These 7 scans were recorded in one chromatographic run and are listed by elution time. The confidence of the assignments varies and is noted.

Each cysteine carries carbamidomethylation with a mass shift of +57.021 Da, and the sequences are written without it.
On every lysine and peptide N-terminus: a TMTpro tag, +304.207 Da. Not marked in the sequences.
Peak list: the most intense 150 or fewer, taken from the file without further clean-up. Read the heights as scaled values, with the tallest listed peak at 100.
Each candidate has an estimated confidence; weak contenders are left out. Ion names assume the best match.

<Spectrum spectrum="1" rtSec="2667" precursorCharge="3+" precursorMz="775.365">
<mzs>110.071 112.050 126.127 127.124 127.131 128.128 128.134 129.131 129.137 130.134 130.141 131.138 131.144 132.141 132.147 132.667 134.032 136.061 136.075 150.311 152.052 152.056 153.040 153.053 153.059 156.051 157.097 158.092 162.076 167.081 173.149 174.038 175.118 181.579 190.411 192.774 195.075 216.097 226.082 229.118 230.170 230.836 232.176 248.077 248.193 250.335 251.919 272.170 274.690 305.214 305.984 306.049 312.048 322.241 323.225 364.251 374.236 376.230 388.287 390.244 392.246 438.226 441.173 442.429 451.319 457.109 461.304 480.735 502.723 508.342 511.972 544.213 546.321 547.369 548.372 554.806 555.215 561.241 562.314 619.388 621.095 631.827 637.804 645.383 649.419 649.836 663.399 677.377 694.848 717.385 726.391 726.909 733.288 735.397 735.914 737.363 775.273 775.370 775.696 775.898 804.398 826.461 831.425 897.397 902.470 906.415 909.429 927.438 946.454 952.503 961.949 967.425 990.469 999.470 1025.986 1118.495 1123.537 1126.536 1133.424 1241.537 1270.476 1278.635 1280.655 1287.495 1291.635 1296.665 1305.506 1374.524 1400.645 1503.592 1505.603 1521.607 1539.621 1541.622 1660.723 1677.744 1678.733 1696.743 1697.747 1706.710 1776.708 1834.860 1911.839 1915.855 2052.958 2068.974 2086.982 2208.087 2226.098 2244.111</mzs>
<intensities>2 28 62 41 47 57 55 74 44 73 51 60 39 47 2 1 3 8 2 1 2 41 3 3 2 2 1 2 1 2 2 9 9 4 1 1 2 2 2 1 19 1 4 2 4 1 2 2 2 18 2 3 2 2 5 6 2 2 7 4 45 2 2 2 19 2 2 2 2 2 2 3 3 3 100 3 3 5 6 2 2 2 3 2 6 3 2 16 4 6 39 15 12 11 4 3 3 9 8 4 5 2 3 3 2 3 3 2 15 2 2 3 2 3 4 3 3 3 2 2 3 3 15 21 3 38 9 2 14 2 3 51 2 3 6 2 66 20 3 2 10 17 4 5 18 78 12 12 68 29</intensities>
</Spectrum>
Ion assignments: 451.319 y1; 548.372 y2; 274.690 y2++; 663.399 y3; 826.461 y4; 392.246 b1; 546.321 b3; 717.385 b6; 831.425 b7; 946.454 b8; 1118.495 b10; 637.804 b11++; 1776.708 b15; 645.383 y3-H2O; 952.503 y6-H3PO4; 554.806 y7-H3PO4++; 1280.655 y9-H3PO4; 1834.860 y16-H3PO4; 1400.645 b13-H3PO4; 1678.733 b15-H3PO4; 364.251 a1; 461.304 a2; 136.075 immonium Y; 305.214 intact tag; 126.127 reporter ion; 127.124 reporter ion; 127.131 reporter ion; 128.128 reporter ion; 128.134 reporter ion; 129.131 reporter ion; 129.137 reporter ion; 130.134 reporter ion; 130.141 reporter ion; 131.138 reporter ion; 131.144 reporter ion; 132.141 reporter ion; 132.147 reporter ion
Hits:
  SPGGGGNDGDRGS[Phospho]YDPK [99%]
Stretches of unproven order: P2-G3, G9-D10, G12-S13

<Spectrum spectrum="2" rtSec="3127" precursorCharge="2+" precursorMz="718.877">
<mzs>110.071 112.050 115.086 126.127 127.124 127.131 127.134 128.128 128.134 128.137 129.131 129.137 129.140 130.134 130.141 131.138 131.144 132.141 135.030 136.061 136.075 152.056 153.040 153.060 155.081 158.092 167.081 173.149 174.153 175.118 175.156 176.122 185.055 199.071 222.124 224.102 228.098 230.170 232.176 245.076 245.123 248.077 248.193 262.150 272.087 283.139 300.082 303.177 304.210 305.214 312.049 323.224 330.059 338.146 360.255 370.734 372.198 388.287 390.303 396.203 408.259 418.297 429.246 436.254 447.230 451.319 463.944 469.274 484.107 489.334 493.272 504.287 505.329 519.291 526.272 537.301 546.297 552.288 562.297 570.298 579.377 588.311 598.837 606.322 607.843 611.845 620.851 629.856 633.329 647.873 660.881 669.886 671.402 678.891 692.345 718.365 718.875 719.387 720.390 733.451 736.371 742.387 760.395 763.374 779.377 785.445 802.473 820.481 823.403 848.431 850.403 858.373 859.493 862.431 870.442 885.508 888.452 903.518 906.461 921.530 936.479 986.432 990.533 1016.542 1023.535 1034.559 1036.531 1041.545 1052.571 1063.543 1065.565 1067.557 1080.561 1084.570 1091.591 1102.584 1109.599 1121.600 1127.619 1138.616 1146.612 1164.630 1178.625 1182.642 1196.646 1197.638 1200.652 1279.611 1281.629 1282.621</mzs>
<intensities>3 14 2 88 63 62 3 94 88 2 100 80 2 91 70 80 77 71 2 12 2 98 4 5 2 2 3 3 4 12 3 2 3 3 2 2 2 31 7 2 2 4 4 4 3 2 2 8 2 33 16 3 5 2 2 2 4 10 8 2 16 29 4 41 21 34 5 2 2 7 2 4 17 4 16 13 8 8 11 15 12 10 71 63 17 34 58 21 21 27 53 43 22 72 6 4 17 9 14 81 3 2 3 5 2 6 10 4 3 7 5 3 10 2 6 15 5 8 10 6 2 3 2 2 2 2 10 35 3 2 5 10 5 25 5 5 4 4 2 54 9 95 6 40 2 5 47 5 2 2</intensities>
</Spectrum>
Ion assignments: 451.319 y1; 579.377 y2; 733.451 y4; 436.254 b1; 537.301 b2; 858.373 b5; 986.432 b6; 802.473 y5-H3PO4; 903.518 y6-H3PO4; 519.291 b2-H2O; 606.322 b3-H3PO4; 760.395 b5-H3PO4; 888.452 b6-H3PO4; 408.259 a1; 669.886 prec-H3PO4++; 718.875 prec++; 283.139 internal-PGQ; 305.214 intact tag; 126.127 reporter ion; 127.124 reporter ion; 127.131 reporter ion; 127.134 reporter ion; 128.128 reporter ion; 128.134 reporter ion; 128.137 reporter ion; 129.131 reporter ion; 129.137 reporter ion; 129.140 reporter ion; 130.134 reporter ion; 130.141 reporter ion; 131.138 reporter ion; 131.144 reporter ion; 132.141 reporter ion
Hits:
  MTS[Phospho]PGQK [98%]
Protein: WD repeat-containing protein 43 (Wdr43, Q6ZQL4) | Organism: Mus musculus | Stretches of unproven order: P4-G5

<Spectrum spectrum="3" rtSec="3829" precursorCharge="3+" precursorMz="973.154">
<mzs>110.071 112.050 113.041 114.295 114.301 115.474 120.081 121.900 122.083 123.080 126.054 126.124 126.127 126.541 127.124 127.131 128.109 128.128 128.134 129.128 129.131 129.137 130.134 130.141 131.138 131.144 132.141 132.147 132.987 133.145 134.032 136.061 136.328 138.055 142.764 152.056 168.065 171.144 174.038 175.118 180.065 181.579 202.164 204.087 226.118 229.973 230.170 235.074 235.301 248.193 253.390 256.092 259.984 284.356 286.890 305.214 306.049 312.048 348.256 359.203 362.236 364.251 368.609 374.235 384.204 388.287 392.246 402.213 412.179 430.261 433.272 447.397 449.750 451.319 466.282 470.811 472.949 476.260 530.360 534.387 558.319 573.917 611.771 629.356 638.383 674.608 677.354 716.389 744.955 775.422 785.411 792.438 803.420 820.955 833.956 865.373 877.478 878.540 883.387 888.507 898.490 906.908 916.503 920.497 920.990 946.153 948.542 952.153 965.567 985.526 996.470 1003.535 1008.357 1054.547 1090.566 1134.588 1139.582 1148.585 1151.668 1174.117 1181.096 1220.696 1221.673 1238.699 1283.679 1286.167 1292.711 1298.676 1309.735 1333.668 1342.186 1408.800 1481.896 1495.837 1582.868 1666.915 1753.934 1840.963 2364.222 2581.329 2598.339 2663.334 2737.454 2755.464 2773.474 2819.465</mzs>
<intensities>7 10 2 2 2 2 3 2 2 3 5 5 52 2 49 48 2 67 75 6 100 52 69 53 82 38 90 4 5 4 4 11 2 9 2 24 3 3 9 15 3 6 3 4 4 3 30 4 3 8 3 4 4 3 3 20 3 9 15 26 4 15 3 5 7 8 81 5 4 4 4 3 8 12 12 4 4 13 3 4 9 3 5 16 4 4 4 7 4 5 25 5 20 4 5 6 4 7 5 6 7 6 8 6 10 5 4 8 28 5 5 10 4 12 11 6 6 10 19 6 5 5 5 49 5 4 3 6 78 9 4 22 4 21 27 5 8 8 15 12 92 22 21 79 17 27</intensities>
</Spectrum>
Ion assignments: 175.118 y1; 359.203 y3; 878.540 y5; 965.567 y6; 1151.668 y8; 1238.699 y9; 1309.735 y10; 1408.800 y11; 1495.837 y12; 1582.868 y13; 392.246 b1; 948.542 y6-NH3; 1220.696 y9-H2O; 1221.673 y9-NH3; 1292.711 y10-NH3; 558.319 b3-H3PO4; 629.356 b4-H3PO4; 716.389 b5-H3PO4; 803.420 b6-H3PO4; 883.387 b6-H2O; 916.503 b7-H3PO4; 996.470 b7-H2O; 1003.535 b8-H3PO4; 1090.566 b9-H3PO4; 364.251 a1; 305.214 intact tag; 126.124 reporter ion; 126.127 reporter ion; 127.124 reporter ion; 127.131 reporter ion; 128.128 reporter ion; 128.134 reporter ion; 129.128 reporter ion; 129.131 reporter ion; 129.137 reporter ion; 130.134 reporter ion; 130.141 reporter ion; 131.138 reporter ion; 131.144 reporter ion; 132.141 reporter ion; 132.147 reporter ion; 133.145 reporter ion
Hits:
  SPS[Phospho]ASSLSSM[Oxidation]SSVASSVSSKPSR [70%]
  SPSAS[Phospho]SLSSM[Oxidation]SSVASSVSSKPSR [25%]
Protein: CAP-Gly domain-containing linker protein 1 (Clip1, Q922J3) | Organism: Mus musculus

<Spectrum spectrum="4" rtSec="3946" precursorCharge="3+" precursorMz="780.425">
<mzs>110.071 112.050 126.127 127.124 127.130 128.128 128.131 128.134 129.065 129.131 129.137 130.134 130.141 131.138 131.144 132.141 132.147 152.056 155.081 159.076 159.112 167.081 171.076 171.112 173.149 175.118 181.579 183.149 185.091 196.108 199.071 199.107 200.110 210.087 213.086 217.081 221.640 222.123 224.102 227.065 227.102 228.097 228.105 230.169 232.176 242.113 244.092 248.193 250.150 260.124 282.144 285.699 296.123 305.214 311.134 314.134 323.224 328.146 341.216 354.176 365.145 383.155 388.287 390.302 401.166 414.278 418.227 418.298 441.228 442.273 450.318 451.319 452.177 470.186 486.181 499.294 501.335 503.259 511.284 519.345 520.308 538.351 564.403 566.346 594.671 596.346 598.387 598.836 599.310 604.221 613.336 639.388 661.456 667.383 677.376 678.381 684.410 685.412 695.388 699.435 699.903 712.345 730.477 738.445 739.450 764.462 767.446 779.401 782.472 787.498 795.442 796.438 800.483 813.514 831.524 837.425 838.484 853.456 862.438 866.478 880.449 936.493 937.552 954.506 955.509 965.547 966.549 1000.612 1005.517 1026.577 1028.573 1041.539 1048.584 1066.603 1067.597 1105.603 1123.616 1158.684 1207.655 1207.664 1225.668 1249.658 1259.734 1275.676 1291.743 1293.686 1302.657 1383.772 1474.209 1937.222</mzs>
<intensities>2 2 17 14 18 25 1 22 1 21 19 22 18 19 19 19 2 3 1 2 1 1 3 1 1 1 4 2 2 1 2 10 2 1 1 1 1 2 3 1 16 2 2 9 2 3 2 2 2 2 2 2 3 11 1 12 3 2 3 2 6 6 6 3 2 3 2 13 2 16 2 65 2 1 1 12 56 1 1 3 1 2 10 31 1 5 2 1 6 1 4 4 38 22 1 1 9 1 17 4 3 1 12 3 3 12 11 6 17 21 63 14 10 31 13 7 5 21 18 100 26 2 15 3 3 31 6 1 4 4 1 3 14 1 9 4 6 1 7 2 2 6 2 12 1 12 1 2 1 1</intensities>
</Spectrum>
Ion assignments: 451.319 y1; 564.403 y2; 661.456 y3; 1028.573 y6; 442.273 b1; 221.640 b1++; 499.294 b2; 250.150 b2++; 596.346 b3; 667.383 b4; 795.442 b5; 866.478 b6; 965.547 b7; 1066.603 b8; 1123.616 b9; 730.477 y4-H3PO4; 831.524 y5-H3PO4; 1048.584 b8-H2O; 1105.603 b9-H2O; 1293.686 b11-H2O; 414.278 a1; 639.388 a4; 767.446 a5; 838.484 a6; 937.552 a7; 155.081 internal-GP; 159.076 internal-TG; 171.112 internal-AV; 242.113 internal-TGT-H2O; 260.124 internal-TGT; 354.176 internal-GPAQ; 110.071 immonium H; 305.214 intact tag; 126.127 reporter ion; 127.124 reporter ion; 127.130 reporter ion; 128.128 reporter ion; 128.131 reporter ion; 128.134 reporter ion; 129.131 reporter ion; 129.137 reporter ion; 130.134 reporter ion; 130.141 reporter ion; 131.138 reporter ion; 131.144 reporter ion; 132.141 reporter ion; 132.147 reporter ion; 796.438 b5 isotope; 966.549 b7 isotope
Hits:
  HGPAQAVTGTSVTS[Phospho]PIK [95%]
Protein: Cyclin-T2 (Ccnt2, Q7TQK0) | Organism: Mus musculus | Stretches of unproven order: T10-S11, V12-S14

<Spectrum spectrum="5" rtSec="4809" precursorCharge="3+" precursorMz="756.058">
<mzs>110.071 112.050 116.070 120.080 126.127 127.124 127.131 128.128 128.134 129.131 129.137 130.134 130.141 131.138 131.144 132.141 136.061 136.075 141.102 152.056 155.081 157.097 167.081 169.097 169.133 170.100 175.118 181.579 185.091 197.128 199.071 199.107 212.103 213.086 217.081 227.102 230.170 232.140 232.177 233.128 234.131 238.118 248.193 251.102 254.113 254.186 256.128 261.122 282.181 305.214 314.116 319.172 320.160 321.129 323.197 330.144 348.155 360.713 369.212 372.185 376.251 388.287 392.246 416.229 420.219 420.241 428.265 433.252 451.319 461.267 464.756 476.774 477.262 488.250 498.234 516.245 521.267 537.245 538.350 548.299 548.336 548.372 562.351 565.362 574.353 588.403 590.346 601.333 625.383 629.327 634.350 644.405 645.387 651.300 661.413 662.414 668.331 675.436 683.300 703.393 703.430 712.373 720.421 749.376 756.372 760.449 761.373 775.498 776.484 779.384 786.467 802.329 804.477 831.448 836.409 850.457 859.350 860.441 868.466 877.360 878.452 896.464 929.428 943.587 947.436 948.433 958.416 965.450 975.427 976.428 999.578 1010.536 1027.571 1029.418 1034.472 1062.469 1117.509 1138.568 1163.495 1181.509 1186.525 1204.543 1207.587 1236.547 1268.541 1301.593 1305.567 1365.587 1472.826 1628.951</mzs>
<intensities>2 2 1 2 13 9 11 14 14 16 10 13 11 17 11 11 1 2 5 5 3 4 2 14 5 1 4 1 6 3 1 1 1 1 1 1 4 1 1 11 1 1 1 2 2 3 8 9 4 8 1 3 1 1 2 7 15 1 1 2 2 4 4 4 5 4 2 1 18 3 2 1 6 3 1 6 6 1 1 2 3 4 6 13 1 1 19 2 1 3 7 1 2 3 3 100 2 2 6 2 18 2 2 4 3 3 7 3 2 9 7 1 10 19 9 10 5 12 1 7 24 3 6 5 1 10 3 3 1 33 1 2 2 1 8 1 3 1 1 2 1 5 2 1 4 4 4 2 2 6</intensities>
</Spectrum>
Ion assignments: 451.319 y1; 565.362 y2; 662.414 y3; 775.498 y4; 943.587 y6; 392.246 b1; 877.360 b6; 976.428 b7; 1236.547 b9; 548.336 y2-NH3; 644.405 y3-H2O; 645.387 y3-NH3; 323.197 y3-NH3++; 461.267 b2-H3PO4; 548.299 b3-H3PO4; 802.329 b5-H2O; 779.384 b6-H3PO4; 859.350 b6-H2O; 878.452 b7-H3PO4; 958.416 b7-H2O; 1138.568 b9-H3PO4; 1305.567 b10-H2O; 948.433 a7; 238.118 internal-SPA-H2O; 256.128 internal-SPA; 282.181 internal-PAI; 330.144 internal-PYS-H2O; 348.155 internal-PYS; 369.212 internal-SPAI; 516.245 internal-PYSPA; 629.327 internal-PYSPAI; 136.075 immonium Y; 305.214 intact tag; 126.127 reporter ion; 127.124 reporter ion; 127.131 reporter ion; 128.128 reporter ion; 128.134 reporter ion; 129.131 reporter ion; 129.137 reporter ion; 130.134 reporter ion; 130.141 reporter ion; 131.138 reporter ion; 131.144 reporter ion; 132.141 reporter ion
Hits:
  SS[Phospho]SSSGVPYSPAIPNK [35%]
  SSS[Phospho]SSGVPYSPAIPNK [30%]
  SSSS[Phospho]SGVPYSPAIPNK [25%]
  SSSSS[Phospho]GVPYSPAIPNK [5%]

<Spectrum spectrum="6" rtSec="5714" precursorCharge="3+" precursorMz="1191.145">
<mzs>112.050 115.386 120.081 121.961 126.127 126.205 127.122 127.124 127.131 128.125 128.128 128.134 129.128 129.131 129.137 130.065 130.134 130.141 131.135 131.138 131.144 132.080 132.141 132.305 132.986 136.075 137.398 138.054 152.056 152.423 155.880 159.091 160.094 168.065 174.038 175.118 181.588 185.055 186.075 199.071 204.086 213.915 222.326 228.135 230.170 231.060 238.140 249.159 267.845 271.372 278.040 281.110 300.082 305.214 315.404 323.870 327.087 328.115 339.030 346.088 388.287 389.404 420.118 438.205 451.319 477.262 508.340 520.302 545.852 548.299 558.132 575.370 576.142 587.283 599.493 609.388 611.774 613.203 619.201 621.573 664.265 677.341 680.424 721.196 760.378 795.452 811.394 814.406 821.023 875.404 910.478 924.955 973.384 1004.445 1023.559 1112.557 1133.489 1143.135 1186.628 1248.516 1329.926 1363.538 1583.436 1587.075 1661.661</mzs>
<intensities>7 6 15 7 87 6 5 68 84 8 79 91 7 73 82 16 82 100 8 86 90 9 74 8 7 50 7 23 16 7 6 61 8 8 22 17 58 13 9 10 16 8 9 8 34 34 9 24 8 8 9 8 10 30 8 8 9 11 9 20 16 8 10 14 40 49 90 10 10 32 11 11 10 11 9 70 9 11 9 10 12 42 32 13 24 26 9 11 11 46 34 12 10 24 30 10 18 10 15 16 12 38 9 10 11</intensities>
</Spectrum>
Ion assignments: 451.319 y1; 508.340 y2; 609.388 y3; 680.424 y4; 795.452 y5; 910.478 y6; 1023.559 y7; 1186.628 y8; 477.262 b2; 548.299 b3; 677.341 b4; 973.384 b6; 760.378 b5-H3PO4; 875.404 b6-H3PO4; 1004.445 b7-H3PO4; 1133.489 b8-H3PO4; 1248.516 b9-H3PO4; 1363.538 b10-H3PO4; 520.302 a3; 231.060 internal-DD; 346.088 internal-DDD; 136.075 immonium Y; 159.091 immonium W; 305.214 intact tag; 126.127 reporter ion; 127.122 reporter ion; 127.124 reporter ion; 127.131 reporter ion; 128.125 reporter ion; 128.128 reporter ion; 128.134 reporter ion; 129.128 reporter ion; 129.131 reporter ion; 129.137 reporter ion; 130.134 reporter ion; 130.141 reporter ion; 131.135 reporter ion; 131.138 reporter ion; 131.144 reporter ion; 132.141 reporter ion; 160.094 immonium W isotope
Hits:
  GDAET[Phospho]DEEDDYDDDDDWYLDDATGK [99%]
Protein: Serine/threonine-protein kinase RIO1 (Riok1, Q922Q2) | Organism: Mus musculus | Stretches of unproven order: G1-D2, T5-D6, E7-W17

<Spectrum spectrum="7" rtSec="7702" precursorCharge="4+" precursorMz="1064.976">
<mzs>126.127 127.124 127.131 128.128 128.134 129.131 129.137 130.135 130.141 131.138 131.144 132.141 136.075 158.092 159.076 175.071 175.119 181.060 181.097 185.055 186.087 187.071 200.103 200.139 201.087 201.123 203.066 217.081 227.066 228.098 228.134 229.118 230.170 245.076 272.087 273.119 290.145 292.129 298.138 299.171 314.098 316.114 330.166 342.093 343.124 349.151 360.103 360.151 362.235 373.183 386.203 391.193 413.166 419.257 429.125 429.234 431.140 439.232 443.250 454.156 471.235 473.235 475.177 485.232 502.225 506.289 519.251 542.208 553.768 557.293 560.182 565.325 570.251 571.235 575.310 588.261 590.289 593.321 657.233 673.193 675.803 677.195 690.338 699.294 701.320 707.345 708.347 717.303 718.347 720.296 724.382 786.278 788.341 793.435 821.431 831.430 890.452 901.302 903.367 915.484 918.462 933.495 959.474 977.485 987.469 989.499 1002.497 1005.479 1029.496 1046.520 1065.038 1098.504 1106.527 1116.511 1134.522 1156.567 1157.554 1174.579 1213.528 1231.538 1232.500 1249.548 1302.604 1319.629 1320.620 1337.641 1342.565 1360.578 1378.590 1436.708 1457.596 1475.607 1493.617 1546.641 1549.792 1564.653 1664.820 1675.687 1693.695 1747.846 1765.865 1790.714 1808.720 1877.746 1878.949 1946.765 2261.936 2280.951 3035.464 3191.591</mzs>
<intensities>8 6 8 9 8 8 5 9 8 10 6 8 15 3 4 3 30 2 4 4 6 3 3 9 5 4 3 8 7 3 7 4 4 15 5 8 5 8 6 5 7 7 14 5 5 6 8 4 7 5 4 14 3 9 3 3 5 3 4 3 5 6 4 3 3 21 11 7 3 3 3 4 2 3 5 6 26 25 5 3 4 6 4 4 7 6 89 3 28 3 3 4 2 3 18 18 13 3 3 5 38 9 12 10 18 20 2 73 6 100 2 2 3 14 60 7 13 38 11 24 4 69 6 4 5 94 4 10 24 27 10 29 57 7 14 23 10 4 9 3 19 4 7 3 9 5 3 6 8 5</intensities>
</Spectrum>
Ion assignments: 175.119 y1; 290.145 y2; 391.193 y3; 519.251 y4; 590.289 y5; 718.347 y6; 831.430 y7; 918.462 y8; 989.499 y9; 1046.520 y10; 1174.579 y11; 1337.641 y12; 1436.708 y13; 1549.792 y14; 1664.820 y15; 1765.865 y16; 1878.949 y17; 362.235 b1; 419.257 b2; 506.289 b3; 593.321 b4; 708.347 b5; 821.431 b6; 1232.500 b9; 158.092 y1-NH3; 273.119 y2-NH3; 373.183 y3-H2O; 502.225 y4-NH3; 701.320 y6-NH3; 1029.496 y10-NH3; 1156.567 y11-H2O; 1157.554 y11-NH3; 1319.629 y12-H2O; 1320.620 y12-NH3; 1747.846 y16-H2O; 575.310 b4-H2O; 690.338 b5-H2O; 890.452 b7-H3PO4; 1005.479 b8-H3PO4; 1134.522 b9-H3PO4; 1249.548 b10-H3PO4; 1378.590 b11-H3PO4; 1493.617 b12-H3PO4; 1564.653 b13-H3PO4; 1693.695 b14-H3PO4; 1808.720 b15-H3PO4; 2280.951 b20-H3PO4; 565.325 a4; 793.435 a6; 159.076 internal-SA; 175.071 internal-SS; 185.055 internal-SD-H2O; 186.087 internal-AN; 187.071 internal-DA; 200.103 internal-QA; 200.139 internal-NI-CO; 201.087 internal-AE; 201.123 internal-SL; 203.066 internal-SD; 217.081 internal-TD; 227.066 internal-DE-H2O; 228.134 internal-NI; 229.118 internal-DL; 245.076 internal-DE; 292.129 internal-YQ; 299.171 internal-ANI; 316.114 internal-EDA; 330.166 internal-ITD; 342.093 internal-DED-H2O; 349.151 internal-YQG; 360.103 internal-DED; 360.151 internal-SSAN; 386.203 internal-SANI; 429.234 internal-TDLV; 431.140 internal-DEDA; 443.250 internal-IITD; 136.075 immonium Y; 126.127 reporter ion; 127.124 reporter ion; 127.131 reporter ion; 128.128 reporter ion; 128.134 reporter ion; 129.131 reporter ion; 129.137 reporter ion; 130.135 reporter ion; 130.141 reporter ion; 131.138 reporter ion; 131.144 reporter ion; 132.141 reporter ion
Hits:
  GGSSDLS[Phospho]DEDEDAEDSSANIITDLVYQGASLQAQTDR [99%]
Protein: Neurogenic locus notch homolog protein 2 (Notch2, O35516) | Organism: Mus musculus | Stretches of unproven order: S7-E9, D10-I20

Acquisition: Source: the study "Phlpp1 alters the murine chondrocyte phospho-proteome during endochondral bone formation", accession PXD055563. Taxonomy: Mus musculus. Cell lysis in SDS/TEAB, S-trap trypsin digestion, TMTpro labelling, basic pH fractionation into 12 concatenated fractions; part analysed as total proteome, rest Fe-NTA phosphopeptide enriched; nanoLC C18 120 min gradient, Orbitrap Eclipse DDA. The sample: material: chondrocytes; extract: phosphopeptide enriched (Fe-NTA); fraction: 01. Digestion: trypsin.